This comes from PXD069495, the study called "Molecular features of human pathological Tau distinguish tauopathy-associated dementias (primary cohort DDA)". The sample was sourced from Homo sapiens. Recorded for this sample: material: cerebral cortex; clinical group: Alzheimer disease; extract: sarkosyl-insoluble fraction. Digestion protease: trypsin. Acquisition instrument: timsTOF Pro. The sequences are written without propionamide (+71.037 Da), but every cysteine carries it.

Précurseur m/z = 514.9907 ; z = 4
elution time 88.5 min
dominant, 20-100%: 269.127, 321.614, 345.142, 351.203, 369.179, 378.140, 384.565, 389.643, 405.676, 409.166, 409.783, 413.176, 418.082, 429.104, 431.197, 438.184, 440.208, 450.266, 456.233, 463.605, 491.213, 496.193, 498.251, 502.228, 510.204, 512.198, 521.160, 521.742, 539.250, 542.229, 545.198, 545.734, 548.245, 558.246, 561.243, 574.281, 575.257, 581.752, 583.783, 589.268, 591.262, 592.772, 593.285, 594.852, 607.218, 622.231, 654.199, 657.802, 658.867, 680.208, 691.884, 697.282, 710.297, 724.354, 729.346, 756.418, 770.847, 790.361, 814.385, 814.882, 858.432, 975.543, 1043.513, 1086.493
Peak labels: y3 +GFK (351.203); y4 +V (450.266); y9 (1086.493); b6 (431.197); b7 +A (502.228); b6-H2O (413.176)
Likeliest peptide: AGGSASAMLQPLLDNQVGFK plus an iron(III) ion in place of three protons (+52.911 Da), site not determined (0.40)
Neutral mass: 2055.934 Da